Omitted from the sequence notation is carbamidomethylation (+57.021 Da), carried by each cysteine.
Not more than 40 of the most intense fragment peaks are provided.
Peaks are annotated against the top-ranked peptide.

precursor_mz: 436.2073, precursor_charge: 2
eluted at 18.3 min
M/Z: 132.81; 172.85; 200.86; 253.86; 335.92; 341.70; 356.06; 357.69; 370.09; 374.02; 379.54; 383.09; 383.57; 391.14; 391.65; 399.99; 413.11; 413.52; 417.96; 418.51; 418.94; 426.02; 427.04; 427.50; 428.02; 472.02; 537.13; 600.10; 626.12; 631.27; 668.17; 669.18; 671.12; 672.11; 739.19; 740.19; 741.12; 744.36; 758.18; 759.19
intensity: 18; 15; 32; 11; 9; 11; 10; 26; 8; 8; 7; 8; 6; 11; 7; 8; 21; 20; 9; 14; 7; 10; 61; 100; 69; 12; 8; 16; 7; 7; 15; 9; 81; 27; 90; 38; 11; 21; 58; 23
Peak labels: 427.50: p-H2O^2, 739.19: b7, 671.12: y6, 428.02: p-NH3^2, 758.18: y7, 740.19: b7 M+1, 200.86: b2, 672.11: y6 M+1, 759.19: y7 M+1, 132.81: y1, 600.10: y5, 668.17: b6, 172.85: a2, 472.02: y4, 335.92: y6^2, 370.09: b7^2, 383.09: b4-NH3, 399.99: b4, 537.13: b5, 379.54: y7^2
Plausible peptides:
  ISAQHMAN - firm, 99%
Formula: C35H58N12O12S
Error: -2.0 ppm
Intensity explained: 69%
Bond coverage: 7 of 7
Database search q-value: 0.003
Measured neutral mass: 870.400 Da
Residues whose order the peaks leave open: none

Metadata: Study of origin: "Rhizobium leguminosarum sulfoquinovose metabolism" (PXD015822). The sample is from Rhizobium cf. leguminosarum. Whole-cell lysates in SDS buffer, acetone precipitation, urea/thiourea resuspension, TCEP reduction, chloroacetamide alkylation, overnight trypsin digestion, C18 StageTip cleanup; label-free DDA on LTQ Orbitrap Elite. Experimental condition: material: whole cell lysate; treatment: sulfoquinovose. The peptides result from digestion with trypsin. Acquisition details: instrument LTQ Orbitrap Elite, fragmentation CID. Fragment tolerance: 0.5 m/z.